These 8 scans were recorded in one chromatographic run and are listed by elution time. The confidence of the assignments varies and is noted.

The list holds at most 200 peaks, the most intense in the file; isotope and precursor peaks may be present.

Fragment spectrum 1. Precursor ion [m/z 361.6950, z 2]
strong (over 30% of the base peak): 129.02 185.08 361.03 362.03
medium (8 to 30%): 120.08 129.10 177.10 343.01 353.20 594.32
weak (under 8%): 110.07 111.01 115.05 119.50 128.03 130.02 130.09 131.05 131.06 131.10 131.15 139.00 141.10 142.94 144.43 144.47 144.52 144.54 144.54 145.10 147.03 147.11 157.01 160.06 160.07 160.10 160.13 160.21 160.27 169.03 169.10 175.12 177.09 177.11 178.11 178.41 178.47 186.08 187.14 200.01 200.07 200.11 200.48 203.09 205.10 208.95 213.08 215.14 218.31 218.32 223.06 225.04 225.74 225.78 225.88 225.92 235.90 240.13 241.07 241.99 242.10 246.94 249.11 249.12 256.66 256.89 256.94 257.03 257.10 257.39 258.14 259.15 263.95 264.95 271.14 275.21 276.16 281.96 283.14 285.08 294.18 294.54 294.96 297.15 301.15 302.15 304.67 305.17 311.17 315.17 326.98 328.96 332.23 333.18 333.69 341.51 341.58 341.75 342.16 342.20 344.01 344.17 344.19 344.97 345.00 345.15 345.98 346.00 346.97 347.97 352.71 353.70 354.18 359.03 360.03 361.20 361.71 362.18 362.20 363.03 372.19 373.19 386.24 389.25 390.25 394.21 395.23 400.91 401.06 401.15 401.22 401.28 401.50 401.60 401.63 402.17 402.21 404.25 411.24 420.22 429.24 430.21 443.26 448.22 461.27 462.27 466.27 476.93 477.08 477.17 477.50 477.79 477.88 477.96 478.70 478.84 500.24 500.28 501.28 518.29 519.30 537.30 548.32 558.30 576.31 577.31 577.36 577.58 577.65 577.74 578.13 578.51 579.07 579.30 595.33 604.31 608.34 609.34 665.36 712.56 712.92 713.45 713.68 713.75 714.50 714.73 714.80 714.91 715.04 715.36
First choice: GGFEGKK, fairly confident, 95%
Formula: C32H51N9O10 | Theoretical neutral mass: 721.3759 Da | Source protein: Uncharacterized conserved protein (A0A0F7SRD1) | Protein's organism: Phaffia rhodozyma
Assignments:
m/z 115.05: b2
m/z 120.08: imm. F
m/z 129.10: y1-H2O
m/z 130.09: y1-NH3
m/z 147.11: y1
m/z 275.21: y2
m/z 304.67: y5 2+
m/z 305.17: y5 2+ 13C
m/z 332.23: y3
m/z 333.18: y6 2+
m/z 333.69: y6 2+ 13C
m/z 443.26: y4-H2O
m/z 461.27: y4
m/z 462.27: y4 13C
m/z 608.34: y5
m/z 609.34: y5 13C
m/z 665.36: y6
Probable co-eluting peptide: KGAATFK/2 at m/z 361.71, with y2 294.18, y3 395.23, b5 429.24, y4 466.27, y5 537.30, b6 576.31, y6 594.32

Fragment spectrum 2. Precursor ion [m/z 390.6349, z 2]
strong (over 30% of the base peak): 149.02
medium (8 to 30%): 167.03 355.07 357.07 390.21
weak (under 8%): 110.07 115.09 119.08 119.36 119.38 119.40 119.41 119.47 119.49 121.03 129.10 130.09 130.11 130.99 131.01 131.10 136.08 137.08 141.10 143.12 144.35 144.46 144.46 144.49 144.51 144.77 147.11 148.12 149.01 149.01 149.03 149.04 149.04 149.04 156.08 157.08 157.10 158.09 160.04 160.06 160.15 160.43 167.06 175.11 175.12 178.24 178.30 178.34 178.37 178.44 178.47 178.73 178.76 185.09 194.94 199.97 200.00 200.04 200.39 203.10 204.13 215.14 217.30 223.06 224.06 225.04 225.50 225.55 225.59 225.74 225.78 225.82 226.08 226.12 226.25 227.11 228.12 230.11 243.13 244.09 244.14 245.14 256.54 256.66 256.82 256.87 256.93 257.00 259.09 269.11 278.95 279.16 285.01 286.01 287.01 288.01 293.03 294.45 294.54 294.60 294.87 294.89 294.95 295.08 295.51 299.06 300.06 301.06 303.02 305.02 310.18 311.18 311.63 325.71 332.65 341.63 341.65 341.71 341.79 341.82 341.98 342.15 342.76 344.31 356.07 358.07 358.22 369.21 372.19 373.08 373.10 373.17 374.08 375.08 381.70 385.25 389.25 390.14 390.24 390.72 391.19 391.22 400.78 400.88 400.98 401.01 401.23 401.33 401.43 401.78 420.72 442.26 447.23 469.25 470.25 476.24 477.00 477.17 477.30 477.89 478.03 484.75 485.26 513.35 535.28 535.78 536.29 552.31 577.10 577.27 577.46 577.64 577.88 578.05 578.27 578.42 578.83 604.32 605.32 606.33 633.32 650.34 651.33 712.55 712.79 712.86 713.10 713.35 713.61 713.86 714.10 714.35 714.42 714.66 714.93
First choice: not identified

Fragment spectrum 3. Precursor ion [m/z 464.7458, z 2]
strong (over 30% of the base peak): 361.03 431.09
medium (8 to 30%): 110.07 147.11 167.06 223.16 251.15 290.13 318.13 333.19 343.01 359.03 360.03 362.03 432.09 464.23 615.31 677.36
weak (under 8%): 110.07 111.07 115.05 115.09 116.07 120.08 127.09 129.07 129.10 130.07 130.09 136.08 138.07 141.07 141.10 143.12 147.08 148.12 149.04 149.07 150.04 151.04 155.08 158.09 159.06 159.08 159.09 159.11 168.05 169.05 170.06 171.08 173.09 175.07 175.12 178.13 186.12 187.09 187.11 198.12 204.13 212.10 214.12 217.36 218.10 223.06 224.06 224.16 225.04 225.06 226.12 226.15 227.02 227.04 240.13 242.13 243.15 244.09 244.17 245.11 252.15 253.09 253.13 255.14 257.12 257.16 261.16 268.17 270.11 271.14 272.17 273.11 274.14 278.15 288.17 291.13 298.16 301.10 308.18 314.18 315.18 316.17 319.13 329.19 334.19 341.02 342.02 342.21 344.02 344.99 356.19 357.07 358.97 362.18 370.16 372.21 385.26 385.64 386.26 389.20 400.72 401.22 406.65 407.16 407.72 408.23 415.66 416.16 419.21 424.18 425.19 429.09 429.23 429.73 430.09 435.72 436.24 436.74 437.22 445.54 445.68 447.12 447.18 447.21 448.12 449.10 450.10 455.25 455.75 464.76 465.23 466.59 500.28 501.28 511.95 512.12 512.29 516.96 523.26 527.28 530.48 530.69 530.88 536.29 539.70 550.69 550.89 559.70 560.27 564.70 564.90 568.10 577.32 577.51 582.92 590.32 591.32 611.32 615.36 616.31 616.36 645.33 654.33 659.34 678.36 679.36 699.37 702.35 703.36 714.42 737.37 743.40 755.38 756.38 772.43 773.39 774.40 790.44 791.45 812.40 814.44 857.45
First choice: AK(+114.04)DDIPR, fairly confident, 90%
Formula: C38H65N13O14 | Theoretical neutral mass: 927.4774 Da | Source protein: Phospholipid-transporting ATPase (A0A0F7SG86) | Protein's organism: Phaffia rhodozyma
Assignments:
m/z 158.09: y1-NH3
m/z 175.12: y1
m/z 242.13: y4-NH3 2+
m/z 255.14: y2-NH3
m/z 272.17: y2
m/z 314.18: b2
m/z 385.26: y3
m/z 386.26: y3 13C
m/z 429.23: y6 2+
m/z 429.73: y6 2+ 13C
m/z 500.28: y4
m/z 501.28: y4 13C
m/z 615.31: y5
m/z 616.31: y5 13C
m/z 857.45: y6

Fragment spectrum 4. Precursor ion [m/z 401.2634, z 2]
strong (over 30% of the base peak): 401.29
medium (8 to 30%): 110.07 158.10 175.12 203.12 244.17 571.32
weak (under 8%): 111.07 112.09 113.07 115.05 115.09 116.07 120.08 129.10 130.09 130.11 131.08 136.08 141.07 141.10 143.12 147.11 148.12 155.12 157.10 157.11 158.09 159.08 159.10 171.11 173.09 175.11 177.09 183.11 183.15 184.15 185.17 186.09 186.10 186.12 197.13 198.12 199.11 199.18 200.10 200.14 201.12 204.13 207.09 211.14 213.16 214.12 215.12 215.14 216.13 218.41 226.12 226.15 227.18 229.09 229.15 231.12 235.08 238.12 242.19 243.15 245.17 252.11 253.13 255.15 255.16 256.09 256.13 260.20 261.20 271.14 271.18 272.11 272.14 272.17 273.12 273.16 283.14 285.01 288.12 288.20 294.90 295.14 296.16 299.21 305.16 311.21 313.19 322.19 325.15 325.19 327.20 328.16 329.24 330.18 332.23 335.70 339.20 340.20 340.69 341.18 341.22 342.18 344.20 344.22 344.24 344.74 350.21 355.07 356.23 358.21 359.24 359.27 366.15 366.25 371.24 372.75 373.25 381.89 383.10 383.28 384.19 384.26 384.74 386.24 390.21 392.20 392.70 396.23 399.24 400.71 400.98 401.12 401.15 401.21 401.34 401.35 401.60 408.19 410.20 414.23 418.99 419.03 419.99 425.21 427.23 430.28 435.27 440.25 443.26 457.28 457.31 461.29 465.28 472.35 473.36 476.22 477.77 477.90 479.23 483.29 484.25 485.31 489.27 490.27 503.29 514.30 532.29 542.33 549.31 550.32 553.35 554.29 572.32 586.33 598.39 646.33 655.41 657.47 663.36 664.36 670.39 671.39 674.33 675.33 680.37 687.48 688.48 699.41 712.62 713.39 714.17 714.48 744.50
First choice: unassigned

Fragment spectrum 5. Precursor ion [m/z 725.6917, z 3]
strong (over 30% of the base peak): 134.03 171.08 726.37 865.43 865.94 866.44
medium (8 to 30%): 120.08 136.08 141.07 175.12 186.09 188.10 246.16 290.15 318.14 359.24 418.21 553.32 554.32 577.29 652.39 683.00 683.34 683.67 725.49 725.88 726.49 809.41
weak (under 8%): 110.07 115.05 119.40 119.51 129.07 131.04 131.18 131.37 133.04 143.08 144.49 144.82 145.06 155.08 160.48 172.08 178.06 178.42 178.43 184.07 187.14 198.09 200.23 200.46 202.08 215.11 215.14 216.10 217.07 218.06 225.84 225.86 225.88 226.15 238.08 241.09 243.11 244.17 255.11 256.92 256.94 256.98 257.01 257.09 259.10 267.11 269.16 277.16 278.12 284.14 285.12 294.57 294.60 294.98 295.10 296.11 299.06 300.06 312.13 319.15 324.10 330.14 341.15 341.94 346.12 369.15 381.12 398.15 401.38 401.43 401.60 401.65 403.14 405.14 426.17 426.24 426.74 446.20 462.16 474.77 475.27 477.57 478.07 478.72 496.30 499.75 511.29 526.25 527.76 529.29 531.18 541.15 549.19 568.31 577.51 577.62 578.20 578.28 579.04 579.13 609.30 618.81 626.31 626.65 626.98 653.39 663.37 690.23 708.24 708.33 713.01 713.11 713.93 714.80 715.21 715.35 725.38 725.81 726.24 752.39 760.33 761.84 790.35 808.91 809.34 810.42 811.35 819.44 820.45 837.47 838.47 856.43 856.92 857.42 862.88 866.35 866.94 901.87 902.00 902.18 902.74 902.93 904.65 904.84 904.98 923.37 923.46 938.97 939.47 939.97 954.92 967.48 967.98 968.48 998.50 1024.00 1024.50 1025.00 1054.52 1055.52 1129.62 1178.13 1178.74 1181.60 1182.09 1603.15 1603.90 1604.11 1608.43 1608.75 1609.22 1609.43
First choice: not identified

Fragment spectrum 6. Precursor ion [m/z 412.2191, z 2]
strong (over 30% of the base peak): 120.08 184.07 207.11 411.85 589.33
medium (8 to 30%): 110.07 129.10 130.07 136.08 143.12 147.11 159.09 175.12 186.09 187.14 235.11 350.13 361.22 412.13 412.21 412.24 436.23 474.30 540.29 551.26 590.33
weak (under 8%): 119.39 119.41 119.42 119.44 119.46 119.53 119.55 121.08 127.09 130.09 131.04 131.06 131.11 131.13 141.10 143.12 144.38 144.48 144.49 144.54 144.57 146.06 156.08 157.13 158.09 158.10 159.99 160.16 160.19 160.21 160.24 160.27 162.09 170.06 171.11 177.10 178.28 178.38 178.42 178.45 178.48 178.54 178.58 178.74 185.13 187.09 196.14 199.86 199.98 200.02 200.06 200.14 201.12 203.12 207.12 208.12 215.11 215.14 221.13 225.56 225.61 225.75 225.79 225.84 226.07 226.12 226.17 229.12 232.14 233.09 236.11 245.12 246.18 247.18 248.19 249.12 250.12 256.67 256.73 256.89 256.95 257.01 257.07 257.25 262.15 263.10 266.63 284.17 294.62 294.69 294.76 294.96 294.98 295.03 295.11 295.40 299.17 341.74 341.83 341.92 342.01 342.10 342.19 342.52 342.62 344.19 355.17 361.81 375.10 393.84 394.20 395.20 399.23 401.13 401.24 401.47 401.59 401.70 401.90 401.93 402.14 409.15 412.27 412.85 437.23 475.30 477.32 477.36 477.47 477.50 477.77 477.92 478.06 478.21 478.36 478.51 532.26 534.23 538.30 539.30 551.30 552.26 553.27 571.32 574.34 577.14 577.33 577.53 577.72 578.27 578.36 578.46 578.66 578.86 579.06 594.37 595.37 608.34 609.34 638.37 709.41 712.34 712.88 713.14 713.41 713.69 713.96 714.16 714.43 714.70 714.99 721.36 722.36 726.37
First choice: SFDLVSR, leaning, 80%
Assignments:
m/z 120.08: imm. F
m/z 121.08: imm. F 13C
m/z 158.09: y1-NH3
m/z 175.12: y1
m/z 207.11: a2
m/z 208.12: a2 13C
m/z 235.11: b2
m/z 236.11: b2 13C
m/z 245.12: y2-NH3
m/z 262.15: y2
m/z 344.19: y3-NH3
m/z 350.13: b3
m/z 361.22: y3
m/z 474.30: y4
m/z 475.30: y4 13C
m/z 571.32: y5-H2O
m/z 589.33: y5
m/z 590.33: y5 13C

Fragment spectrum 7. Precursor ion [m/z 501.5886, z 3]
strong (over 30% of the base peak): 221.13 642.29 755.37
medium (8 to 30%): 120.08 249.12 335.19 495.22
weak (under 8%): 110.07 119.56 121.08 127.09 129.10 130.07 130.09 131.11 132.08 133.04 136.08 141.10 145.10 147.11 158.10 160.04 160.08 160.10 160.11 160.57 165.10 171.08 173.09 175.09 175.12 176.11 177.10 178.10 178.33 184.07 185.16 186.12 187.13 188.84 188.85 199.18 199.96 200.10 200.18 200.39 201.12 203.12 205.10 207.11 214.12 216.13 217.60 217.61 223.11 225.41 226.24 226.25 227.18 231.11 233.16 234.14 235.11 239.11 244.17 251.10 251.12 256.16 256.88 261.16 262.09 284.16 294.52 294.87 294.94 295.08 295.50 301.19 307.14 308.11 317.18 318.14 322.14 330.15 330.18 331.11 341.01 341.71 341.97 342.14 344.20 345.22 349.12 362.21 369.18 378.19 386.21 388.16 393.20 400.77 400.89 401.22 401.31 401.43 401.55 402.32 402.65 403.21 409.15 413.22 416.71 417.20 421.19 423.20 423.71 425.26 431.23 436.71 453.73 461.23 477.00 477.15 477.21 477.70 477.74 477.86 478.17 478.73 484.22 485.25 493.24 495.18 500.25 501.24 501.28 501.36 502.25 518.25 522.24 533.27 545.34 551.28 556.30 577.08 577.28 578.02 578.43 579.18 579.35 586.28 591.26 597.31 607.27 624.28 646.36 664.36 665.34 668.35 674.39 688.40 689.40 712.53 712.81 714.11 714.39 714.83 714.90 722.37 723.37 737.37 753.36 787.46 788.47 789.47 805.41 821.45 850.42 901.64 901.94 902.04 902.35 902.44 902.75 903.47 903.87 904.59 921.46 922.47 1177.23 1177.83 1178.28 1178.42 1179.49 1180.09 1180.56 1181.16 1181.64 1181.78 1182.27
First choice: unassigned
Seems to contain ions of: TFLFC(+57.02)TSK/2 at m/z 502.25, with y1 147.11, y2 234.14, b2 249.12, y3 335.19, b3 362.21, y4 495.22, y5 642.29, y6 755.37, y7 902.44

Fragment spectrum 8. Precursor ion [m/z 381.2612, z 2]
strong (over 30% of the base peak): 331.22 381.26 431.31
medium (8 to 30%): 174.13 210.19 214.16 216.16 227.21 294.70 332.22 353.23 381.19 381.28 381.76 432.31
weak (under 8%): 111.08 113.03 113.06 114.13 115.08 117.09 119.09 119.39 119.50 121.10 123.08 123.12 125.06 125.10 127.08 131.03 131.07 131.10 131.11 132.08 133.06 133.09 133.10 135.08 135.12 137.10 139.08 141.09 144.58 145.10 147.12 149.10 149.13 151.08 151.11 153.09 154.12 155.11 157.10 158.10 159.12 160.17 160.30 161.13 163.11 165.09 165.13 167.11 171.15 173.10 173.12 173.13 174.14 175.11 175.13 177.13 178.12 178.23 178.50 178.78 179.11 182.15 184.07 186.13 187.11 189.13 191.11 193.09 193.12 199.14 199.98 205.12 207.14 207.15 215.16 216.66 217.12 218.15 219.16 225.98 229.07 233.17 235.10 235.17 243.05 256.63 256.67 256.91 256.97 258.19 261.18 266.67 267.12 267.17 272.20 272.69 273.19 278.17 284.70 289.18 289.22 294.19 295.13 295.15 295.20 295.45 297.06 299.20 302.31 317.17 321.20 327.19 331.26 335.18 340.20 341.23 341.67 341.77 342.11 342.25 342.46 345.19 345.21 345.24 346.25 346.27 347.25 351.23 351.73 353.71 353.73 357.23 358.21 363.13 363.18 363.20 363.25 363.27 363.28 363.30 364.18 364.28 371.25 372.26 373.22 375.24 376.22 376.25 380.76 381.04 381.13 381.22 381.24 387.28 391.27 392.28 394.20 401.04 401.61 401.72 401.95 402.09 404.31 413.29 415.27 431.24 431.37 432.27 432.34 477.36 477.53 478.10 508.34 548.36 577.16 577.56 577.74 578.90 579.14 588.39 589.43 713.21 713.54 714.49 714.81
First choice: no peptide assigned

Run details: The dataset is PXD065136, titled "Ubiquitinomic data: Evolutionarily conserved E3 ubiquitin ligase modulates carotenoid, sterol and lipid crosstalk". Sample from Phaffia rhodozyma. The sample: strain: CBS 6938; material: cells; time: 12 h culture; extract: K-ε-GG ubiquitin remnant peptide enrichment. Enzymatic digestion was performed using trypsin. Acquisition: HCD on Q Exactive HF-X.